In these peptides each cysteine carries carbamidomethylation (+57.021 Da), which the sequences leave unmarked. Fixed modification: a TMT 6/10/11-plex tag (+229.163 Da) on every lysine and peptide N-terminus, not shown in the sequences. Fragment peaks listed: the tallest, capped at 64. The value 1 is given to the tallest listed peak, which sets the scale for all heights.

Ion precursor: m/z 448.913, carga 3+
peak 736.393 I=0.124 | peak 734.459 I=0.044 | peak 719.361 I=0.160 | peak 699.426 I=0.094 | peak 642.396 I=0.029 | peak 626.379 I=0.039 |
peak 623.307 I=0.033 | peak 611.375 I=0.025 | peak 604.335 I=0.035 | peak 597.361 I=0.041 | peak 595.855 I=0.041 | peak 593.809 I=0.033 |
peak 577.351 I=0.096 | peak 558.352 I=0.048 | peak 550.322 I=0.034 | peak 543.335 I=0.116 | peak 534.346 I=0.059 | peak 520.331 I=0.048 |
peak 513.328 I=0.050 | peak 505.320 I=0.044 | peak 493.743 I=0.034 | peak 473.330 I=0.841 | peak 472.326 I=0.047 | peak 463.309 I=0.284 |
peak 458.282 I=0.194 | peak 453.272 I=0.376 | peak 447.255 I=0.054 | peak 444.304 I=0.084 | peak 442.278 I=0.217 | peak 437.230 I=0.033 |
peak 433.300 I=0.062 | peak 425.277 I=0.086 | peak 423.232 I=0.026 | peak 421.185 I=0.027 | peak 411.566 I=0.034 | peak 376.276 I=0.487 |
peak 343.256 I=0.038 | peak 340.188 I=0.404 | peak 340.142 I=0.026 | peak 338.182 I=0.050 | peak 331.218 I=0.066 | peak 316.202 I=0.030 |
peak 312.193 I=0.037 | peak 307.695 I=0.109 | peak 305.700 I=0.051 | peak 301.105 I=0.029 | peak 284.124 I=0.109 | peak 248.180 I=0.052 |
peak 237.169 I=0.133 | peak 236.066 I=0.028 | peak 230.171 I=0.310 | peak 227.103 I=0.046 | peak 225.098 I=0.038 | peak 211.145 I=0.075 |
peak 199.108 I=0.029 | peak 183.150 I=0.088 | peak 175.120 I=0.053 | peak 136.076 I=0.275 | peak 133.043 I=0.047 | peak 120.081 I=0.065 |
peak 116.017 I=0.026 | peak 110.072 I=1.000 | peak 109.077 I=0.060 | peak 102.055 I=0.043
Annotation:
  133.043 C(cam) immonium
  136.076 Y immonium
  230.171 tag ion
  331.218 b1
  376.276 y1
  444.304 b2
  463.309 y2
  604.335 b3
  626.379 y3
  719.361 b4
What it could be:
1. TLCDYSK, near certain
Chemical formula: C53[13C]8H99N11[15N]2O18S; Bonds covered: 6 of 6; Stretches of unproven order: none

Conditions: The sample is from Rattus norvegicus. Conditions of this sample: material: adenohypophysis; multiplexed conditions: negative control and GnRH (gonadorelin) treated. Digestion: trypsin. MS2 spectra: HCD, acquired on Q Exactive HF.